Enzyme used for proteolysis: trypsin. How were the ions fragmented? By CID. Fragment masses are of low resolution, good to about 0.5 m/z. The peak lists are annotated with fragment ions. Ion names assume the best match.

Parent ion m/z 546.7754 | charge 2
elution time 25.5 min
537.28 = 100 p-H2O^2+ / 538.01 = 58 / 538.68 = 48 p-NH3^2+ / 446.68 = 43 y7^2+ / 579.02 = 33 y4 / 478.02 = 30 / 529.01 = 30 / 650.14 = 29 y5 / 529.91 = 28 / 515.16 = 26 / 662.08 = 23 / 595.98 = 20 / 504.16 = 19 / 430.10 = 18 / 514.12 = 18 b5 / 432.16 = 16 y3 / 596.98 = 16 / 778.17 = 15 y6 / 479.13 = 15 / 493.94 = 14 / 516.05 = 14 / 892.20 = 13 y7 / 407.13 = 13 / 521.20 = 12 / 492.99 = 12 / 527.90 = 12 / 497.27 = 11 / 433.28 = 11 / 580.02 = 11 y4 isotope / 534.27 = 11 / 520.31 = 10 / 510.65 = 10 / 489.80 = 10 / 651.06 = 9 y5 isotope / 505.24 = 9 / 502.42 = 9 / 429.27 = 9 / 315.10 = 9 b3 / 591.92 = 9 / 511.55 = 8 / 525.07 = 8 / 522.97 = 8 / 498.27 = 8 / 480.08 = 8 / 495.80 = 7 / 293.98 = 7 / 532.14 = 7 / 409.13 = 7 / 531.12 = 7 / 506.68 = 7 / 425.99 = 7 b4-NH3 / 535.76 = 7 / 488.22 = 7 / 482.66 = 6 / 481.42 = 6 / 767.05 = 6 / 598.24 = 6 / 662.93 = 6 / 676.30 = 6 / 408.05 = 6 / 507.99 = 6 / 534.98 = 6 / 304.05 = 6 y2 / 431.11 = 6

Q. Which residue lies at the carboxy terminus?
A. R, that is, arginine.

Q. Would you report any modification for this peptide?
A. The answer is no.

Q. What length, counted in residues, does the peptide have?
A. Residues: 9.

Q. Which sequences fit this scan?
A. LSNQAFQER (firm, 99%)